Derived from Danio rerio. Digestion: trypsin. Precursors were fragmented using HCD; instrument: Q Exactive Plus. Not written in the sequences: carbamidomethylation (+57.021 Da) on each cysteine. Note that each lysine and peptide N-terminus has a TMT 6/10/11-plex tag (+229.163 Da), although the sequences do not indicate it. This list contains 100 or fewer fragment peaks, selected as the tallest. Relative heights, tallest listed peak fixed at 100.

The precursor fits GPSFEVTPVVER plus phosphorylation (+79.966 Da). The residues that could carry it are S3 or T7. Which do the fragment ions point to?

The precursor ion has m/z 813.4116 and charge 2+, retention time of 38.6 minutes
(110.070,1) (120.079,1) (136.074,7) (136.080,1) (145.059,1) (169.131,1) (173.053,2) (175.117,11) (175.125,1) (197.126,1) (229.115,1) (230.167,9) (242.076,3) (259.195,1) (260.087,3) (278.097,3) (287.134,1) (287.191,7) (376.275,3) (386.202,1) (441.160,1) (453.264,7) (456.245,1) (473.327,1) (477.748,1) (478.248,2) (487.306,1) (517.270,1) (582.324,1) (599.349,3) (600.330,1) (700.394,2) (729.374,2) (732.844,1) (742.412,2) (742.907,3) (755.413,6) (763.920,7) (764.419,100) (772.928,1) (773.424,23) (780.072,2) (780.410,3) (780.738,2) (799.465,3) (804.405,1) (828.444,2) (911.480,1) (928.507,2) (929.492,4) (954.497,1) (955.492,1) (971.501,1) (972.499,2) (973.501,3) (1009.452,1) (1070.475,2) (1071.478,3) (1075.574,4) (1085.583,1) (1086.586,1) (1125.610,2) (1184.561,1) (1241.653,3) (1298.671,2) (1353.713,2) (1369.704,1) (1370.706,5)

The evidence from y6+ at 700.394, y7+ at 799.465 and y9+ at 1075.574 fits S3 and not T7. S3 bears the modification, and the peptide is GPS[Phospho]FEVTPVVER.

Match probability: 99%
Identified fragments: [(764.419, "prec-H3PO4++"), (175.117, "y1+"), (230.167, "whole tag"), (453.264, "b3-H3PO4+"), (287.191, "b1+"), (1075.574, "y9+"), (929.492, "b7-H3PO4+"), (799.465, "y7+"), (1241.653, "y11-H3PO4+"), (599.349, "y5+"), (729.374, "b5-H3PO4+"), (1353.713, "b11-H3PO4+"), (700.394, "y6+"), (928.507, "y8+"), (1125.610, "b9-H3PO4+"), (828.444, "b6-H3PO4+"), (259.195, "a1+"), (120.079, "immonium F"), (386.202, "y3-NH3+"), (582.324, "y5-NH3+"), (600.330, "b4-H3PO4+"), (1009.452, "b7-H2O+"), (197.126, "int. PV"), (229.115, "int. EV"), (456.245, "y8-NH3++"), (169.131, "int. PV-CO"), (804.405, "prec-H2O++"), (911.480, "y8-NH3+"), (287.134, "y2-NH3+")]